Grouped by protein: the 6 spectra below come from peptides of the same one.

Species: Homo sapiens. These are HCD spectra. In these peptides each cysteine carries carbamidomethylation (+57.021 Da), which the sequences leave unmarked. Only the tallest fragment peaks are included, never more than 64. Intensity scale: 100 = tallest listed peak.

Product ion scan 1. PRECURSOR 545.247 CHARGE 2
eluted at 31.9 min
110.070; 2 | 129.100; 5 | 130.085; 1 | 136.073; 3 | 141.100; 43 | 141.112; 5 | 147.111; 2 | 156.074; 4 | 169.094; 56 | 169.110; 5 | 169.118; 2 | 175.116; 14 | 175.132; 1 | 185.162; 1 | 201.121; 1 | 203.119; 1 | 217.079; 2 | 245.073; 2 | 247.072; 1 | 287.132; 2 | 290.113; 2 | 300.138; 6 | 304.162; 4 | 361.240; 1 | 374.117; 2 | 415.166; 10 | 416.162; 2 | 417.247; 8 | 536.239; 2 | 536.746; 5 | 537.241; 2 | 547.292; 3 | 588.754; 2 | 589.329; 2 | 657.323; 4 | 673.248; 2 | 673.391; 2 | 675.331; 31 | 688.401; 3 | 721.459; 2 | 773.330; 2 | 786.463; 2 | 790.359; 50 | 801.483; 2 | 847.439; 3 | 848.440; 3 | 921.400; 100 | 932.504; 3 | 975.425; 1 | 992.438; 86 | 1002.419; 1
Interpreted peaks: 304.162 [y2+], 417.247 [y3+], 675.331 [y5+], 790.359 [y6+], 921.400 [y7+], 992.438 [y8+], 300.138 [b3+], 415.166 [b4+], 673.248 [b6+], 287.132 [y2-NH3+], 657.323 [y5-H2O+], 773.330 [y6-NH3+], 141.100 [a2+], 536.239 [precursor-H2O++]
Candidates, best first:
- PAMDEELER, 0.99

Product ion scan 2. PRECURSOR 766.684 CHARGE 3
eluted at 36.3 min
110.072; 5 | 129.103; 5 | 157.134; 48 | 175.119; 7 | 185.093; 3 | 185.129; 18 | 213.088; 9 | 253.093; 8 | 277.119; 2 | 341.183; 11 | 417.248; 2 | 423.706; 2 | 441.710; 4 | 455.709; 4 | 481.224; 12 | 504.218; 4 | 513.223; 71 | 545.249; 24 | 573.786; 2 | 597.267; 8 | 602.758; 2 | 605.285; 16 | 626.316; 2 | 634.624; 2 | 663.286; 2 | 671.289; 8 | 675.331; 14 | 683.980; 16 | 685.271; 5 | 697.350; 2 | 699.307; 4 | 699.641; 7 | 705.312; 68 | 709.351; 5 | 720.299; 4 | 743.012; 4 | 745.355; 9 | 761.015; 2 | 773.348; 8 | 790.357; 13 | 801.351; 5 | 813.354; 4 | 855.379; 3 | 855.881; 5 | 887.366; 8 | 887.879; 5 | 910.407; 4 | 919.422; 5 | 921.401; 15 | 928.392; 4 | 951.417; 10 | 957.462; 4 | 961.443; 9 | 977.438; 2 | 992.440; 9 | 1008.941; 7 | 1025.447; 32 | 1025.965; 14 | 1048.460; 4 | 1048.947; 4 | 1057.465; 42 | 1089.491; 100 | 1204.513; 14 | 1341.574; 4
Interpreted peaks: 175.119 [y1+], 417.248 [y3+], 675.331 [y5+], 790.357 [y6+], 921.401 [y7+], 992.440 [y8+], 1089.491 [y9+], 545.249 [y9++], 1204.513 [y10+], 602.758 [y10++], 1341.574 [y11+], 671.289 [y11++], 801.351 [y13++], 887.366 [y15++], 951.417 [y16++], 1008.941 [y17++], 1057.465 [y18++], 705.312 [y18+++], 185.129 [b2+], 697.350 [b7+], 957.462 [b9+], 605.285 [b11++], 855.379 [y15-CH4SO++], 919.422 [y16-CH4SO++], 1048.460 [y18-H2O++], 1048.947 [y18-NH3++], 157.134 [a2+], 745.355 [precursor-CH4SO+++], 761.015 [precursor-NH3+++], 185.093 [int PD-CO], 213.088 [int PD], 253.093 [int HD], 341.183 [int PDK], 626.316 [int PDKGDL], 110.072 [imm. H], 855.881 [y15-CH4SO++ isotope]
Candidates, best first:
- ALPDKGDLM(ox)HDPAMDEELER, 0.99

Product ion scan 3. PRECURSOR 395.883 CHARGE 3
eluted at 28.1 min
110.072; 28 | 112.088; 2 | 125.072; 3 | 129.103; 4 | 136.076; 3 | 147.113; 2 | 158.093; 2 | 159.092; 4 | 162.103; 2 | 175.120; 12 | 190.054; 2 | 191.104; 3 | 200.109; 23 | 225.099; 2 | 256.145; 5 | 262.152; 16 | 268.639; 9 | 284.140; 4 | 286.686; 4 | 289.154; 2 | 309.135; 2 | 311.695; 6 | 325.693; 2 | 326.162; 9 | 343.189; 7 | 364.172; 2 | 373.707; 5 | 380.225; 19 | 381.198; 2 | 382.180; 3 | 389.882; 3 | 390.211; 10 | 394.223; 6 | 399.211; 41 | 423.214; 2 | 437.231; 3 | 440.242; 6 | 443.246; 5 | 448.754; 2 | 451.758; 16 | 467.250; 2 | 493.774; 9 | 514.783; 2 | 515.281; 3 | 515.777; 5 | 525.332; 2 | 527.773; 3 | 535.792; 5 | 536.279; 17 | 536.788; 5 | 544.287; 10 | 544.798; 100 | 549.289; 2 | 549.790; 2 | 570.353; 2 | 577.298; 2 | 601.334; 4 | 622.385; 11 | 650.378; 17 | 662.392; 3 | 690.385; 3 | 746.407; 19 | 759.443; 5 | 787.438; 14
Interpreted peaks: 175.120 [y1+], 262.152 [y2+], 399.211 [y3+], 200.109 [y3++], 268.639 [y4++], 746.407 [y6+], 373.707 [y6++], 451.758 [y7++], 544.798 [y8++], 284.140 [b2+], 440.242 [b3+], 650.378 [b5+], 325.693 [b5++], 787.438 [b6+], 394.223 [b6++], 158.093 [y1-NH3+], 381.198 [y3-H2O+], 382.180 [y3-NH3+], 191.104 [y3-H2O++], 443.246 [y7-NH3++], 535.792 [y8-H2O++], 423.214 [b3-NH3+], 256.145 [a2+], 622.385 [a5+], 759.443 [a6+], 389.882 [precursor-H2O+++], 390.211 [precursor-NH3+++], 225.099 [int HS], 343.189 [int WR], 110.072 [imm. H], 112.088 [imm. R-NH3], 159.092 [imm. W]
Candidates, best first:
- PWRPLHHSR, 0.99

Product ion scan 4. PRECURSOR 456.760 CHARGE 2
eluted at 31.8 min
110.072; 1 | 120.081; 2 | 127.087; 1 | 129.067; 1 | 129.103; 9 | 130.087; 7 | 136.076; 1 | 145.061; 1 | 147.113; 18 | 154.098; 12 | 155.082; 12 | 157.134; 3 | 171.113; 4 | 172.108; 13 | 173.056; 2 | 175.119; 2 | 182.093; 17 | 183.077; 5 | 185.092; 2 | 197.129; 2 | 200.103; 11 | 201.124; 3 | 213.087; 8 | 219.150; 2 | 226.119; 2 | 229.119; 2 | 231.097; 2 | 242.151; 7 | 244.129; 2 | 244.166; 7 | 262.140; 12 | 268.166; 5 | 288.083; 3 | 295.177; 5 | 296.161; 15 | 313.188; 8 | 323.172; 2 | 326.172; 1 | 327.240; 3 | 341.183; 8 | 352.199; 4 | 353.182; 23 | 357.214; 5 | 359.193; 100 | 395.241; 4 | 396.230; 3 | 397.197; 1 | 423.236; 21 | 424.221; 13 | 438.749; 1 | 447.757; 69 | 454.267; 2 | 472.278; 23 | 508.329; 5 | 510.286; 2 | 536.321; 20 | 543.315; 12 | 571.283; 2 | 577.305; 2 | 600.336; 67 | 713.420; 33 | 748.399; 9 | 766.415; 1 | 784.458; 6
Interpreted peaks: 147.113 [y1+], 262.140 [y2+], 359.193 [y3+], 472.278 [y4+], 543.315 [y5+], 600.336 [y6+], 713.420 [y7+], 357.214 [y7++], 784.458 [y8+], 200.103 [b2+], 313.188 [b3+], 766.415 [b8+], 129.103 [y1-H2O+], 130.087 [y1-NH3+], 244.129 [y2-H2O+], 341.183 [y3-H2O+], 454.267 [y4-H2O+], 182.093 [b2-H2O+], 183.077 [b2-NH3+], 295.177 [b3-H2O+], 296.161 [b3-NH3+], 352.199 [b4-H2O+], 353.182 [b4-NH3+], 423.236 [b5-H2O+], 424.221 [b5-NH3+], 536.321 [b6-H2O+], 748.399 [b8-H2O+], 172.108 [a2+], 447.757 [precursor-H2O++], 129.067 [int GA], 171.113 [int LG], 185.092 [int PD-CO], 213.087 [int PD], 242.151 [int ALG], 326.172 [int LPD]
Candidates, best first:
- QALGALPDK, 0.99

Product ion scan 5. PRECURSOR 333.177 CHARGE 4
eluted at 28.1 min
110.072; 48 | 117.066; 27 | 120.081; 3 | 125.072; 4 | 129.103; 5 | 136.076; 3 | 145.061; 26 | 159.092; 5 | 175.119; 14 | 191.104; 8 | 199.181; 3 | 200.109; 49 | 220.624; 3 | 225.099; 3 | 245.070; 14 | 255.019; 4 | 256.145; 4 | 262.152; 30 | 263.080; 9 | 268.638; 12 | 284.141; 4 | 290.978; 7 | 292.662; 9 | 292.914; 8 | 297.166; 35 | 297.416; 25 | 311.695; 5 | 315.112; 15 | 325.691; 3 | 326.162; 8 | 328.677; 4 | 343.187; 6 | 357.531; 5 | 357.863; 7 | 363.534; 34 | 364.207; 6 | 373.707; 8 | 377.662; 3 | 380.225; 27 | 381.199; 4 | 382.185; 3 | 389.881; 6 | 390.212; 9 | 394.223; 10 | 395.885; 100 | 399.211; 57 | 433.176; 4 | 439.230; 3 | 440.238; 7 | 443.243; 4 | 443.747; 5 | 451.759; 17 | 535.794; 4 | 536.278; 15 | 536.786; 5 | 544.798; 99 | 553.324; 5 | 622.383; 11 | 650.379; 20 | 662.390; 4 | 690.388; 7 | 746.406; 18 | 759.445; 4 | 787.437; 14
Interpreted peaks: 175.119 [y1+], 262.152 [y2+], 399.211 [y3+], 200.109 [y3++], 268.638 [y4++], 746.406 [y6+], 373.707 [y6++], 451.759 [y7++], 544.798 [y8++], 363.534 [y8+++], 395.885 [y9+++], 297.166 [y9++++], 145.061 [b2+], 381.199 [y3-H2O+], 382.185 [y3-NH3+], 191.104 [y3-H2O++], 443.243 [y7-NH3++], 535.794 [y8-H2O++], 284.141 [b5-NH3++], 117.066 [a2+], 328.677 [precursor-H2O++++], 225.099 [int HS], 343.187 [int WR], 553.324 [int WRPL], 650.379 [int PWRPL], 787.437 [int PWRPLH], 110.072 [imm. H], 159.092 [imm. W], 297.416 [y9++++ isotope]
Candidates, best first:
- GSPWRPLHHSR, 0.99

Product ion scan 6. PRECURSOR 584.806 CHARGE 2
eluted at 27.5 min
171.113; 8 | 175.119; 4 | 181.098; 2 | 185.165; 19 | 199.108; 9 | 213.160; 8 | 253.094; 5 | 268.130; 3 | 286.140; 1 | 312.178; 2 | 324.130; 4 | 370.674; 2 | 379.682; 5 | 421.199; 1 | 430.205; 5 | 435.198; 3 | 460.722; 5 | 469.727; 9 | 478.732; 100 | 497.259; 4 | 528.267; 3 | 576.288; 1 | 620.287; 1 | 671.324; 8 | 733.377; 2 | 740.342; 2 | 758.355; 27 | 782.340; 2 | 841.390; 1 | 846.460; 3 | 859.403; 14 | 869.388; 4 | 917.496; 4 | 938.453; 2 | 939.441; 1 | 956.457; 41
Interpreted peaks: 175.119 [y1+], 312.178 [y2+], 497.259 [y4+], 671.324 [y6+], 758.355 [y7+], 379.682 [y7++], 859.403 [y8+], 430.205 [y8++], 956.457 [y9+], 478.732 [y9++], 528.267 [y10++], 213.160 [b2+], 740.342 [y7-H2O+], 370.674 [y7-H2O++], 841.390 [y8-H2O+], 421.199 [y8-H2O++], 938.453 [y9-H2O+], 469.727 [y9-H2O++], 185.165 [a2+], 171.113 [int PT-CO], 181.098 [int PT-H2O], 199.108 [int PT], 268.130 [int PTS-H2O], 286.140 [int PTS]
Candidates, best first:
- IVPTSSSGQHR, 0.99

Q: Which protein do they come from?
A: Centriolar satellite-associated tubulin polyglutamylase complex regulator 1 (CSTPP1, Q9H6J7).

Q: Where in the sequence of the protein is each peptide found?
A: IVPTSSSGQHR (173-183), QALGALPDK (250-258), ALPDKGDLMHDPAMDEELER (254-273), PAMDEELER (265-273), GSPWRPLHHSR (303-313), PWRPLHHSR (305-313).

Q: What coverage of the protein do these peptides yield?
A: The coverage comes to 46 of 331 residues, or 14%.